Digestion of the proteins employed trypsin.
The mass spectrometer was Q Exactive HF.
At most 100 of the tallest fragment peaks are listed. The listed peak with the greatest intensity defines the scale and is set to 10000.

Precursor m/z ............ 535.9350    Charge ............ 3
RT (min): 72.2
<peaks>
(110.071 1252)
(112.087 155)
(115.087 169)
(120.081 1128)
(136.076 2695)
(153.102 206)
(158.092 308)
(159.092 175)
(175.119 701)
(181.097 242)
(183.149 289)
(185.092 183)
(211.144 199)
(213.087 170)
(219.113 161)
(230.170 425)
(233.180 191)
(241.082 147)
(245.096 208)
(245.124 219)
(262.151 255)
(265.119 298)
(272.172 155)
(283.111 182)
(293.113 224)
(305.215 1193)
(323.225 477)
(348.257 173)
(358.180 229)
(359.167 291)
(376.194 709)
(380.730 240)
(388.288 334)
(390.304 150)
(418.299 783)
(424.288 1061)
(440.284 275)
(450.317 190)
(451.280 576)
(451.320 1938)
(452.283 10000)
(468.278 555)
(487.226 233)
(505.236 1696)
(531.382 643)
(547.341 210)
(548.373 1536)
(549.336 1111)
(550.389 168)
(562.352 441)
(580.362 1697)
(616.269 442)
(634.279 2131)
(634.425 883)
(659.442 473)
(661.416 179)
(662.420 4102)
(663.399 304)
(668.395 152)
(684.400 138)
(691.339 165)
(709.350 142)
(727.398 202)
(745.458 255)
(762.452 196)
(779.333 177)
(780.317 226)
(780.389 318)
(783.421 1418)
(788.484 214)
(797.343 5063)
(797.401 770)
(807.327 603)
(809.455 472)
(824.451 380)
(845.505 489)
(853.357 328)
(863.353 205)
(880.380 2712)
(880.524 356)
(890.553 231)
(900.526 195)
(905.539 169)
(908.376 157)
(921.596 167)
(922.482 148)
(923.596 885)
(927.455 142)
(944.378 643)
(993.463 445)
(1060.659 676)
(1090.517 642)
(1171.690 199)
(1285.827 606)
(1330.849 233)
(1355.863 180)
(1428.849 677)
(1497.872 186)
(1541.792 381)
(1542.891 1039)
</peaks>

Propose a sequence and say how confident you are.
[+304.2071]-FPLM[+15.9949]YEENSR
Estimated probability: 0.99
Alternatives: none close

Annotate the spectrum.
112.087 R-NH3 immonium; 120.081 F immonium; 136.076 Y immonium; 158.092 y1-NH3; 175.119 y1; 183.149 internal PL-CO; 211.144 internal PL; 245.124 y2-NH3; 262.151 y2; 265.119 internal YE-CO; 293.113 internal YE; 305.215 cleaved tag; 358.180 y3-H2O; 359.167 y3-NH3; 376.194 y3; 424.288 a1; 452.283 b1; 487.226 y4-H2O; 505.236 y4; 549.336 b2; 616.269 y5-H2O; 634.279 y5; 634.425 a3; 662.420 b3; 745.458 b4-CH4SO; 779.333 y6-H2O; 780.317 y6-NH3; 797.343 y6; 809.455 b4; 880.380 y7-CH4SO; 944.378 y7; 993.463 y8-CH4SO; 1090.517 y9-CH4SO

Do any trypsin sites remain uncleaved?
No missed cleavages.